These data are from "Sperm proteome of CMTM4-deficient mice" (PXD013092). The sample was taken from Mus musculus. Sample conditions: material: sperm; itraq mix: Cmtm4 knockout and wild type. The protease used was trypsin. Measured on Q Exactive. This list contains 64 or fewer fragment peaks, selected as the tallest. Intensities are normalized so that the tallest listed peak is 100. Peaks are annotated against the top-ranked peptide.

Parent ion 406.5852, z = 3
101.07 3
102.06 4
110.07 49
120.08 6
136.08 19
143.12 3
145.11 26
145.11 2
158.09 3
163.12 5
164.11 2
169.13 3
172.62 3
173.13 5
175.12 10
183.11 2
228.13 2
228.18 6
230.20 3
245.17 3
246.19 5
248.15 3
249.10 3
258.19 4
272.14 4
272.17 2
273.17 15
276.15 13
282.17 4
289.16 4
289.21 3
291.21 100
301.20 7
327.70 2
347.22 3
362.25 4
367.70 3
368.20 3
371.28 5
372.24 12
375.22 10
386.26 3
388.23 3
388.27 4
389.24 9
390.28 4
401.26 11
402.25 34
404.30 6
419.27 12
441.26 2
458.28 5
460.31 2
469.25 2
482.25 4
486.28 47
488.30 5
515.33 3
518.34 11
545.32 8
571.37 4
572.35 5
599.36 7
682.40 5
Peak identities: 291.21 (y1 +K[+144.1021]); 419.27 (y2 +Q); 518.34 (y3 +V); 273.17 (b1 +[+144.1021]-Q); 372.24 (b2 +V); 486.28 (b3 +N); 599.36 (b4 +I); 401.26 (y2-H2O); 402.25 (y2-NH3); 469.25 (b3-NH3); 682.40 (b5-H2O); 245.17 (a1); 458.28 (a3); 571.37 (a4); 228.13 (int NI); 101.07 (Q immonium); 145.11 (cleaved tag)
Plausible peptides:
  [+144.1021]-QVNITVQK[+144.1021], probability 99%
Mods: an iTRAQ 4-plex tag on the N-terminus and an iTRAQ 4-plex tag on K8 | Formula: C48[13C]6H96N14[15N]2O15 | Calculated mass: 1216.7383 Da | Intensity explained: 53% | Cleavages seen: 7 of 7 | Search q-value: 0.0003 | Protein match: Very-long-chain (3R)-3-hydroxyacyl-CoA dehydratase 3 (Hacd3, Q8K2C9) | Neutral mass: 1216.734 Da | Residues whose order the peaks leave open: none